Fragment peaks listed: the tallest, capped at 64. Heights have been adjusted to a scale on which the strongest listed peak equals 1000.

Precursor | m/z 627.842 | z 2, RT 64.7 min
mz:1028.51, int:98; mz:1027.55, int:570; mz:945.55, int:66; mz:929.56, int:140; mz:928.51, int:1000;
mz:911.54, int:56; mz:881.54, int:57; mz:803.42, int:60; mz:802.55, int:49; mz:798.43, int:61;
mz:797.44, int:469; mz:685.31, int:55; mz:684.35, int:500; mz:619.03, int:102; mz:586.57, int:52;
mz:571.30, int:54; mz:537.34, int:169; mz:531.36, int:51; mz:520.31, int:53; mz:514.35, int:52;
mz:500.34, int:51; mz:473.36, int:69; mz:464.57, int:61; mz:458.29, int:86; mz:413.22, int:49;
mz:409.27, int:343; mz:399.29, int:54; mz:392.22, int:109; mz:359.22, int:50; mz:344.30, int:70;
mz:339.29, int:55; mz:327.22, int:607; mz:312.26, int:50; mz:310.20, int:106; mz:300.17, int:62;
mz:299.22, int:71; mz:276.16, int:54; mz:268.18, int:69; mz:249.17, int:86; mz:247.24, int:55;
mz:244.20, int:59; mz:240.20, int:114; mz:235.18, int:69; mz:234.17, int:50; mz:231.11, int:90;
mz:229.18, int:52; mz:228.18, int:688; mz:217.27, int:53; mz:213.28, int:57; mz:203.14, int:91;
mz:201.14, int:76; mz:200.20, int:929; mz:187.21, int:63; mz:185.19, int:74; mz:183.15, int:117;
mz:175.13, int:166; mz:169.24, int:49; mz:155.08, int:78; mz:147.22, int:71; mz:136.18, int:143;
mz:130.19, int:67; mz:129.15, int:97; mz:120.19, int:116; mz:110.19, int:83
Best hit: NLVMLFQPHR [0.99]
PTMs: none
Calculated monoisotopic mass: 1253.6703 Da
Share of listed intensity explained: 73%
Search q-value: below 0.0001
Neutral mass: 1253.669 Da
Assignments:
imm. H 110.19
imm. F 120.19
y1 175.13
a2 200.20
b2 228.18
a3 299.22
b3-NH3 310.20
y2 312.26
b3 327.22
y3-NH3 392.22
y6^2 399.29
y3 409.27
b4 458.29
y8^2 514.35
y4-NH3 520.31
y4 537.34
b5 571.30
p-H2O^2 619.03
y5 684.35
y5 M+1 685.31
y6 797.44
y6 M+1 798.43
y7-NH3 911.54
y7 928.51
y7 M+1 929.56
y8 1027.55
y8 M+1 1028.51

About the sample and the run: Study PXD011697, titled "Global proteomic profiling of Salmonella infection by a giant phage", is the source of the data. The sample: organism: Salmonella enterica serovar Typhimurium; material: cells; medium: M9CA medium with glucose. Protease used: trypsin. The peptides were measured on Orbitrap Fusion Lumos. Low-resolution MS/MS; allow 0.5 m/z on fragment masses.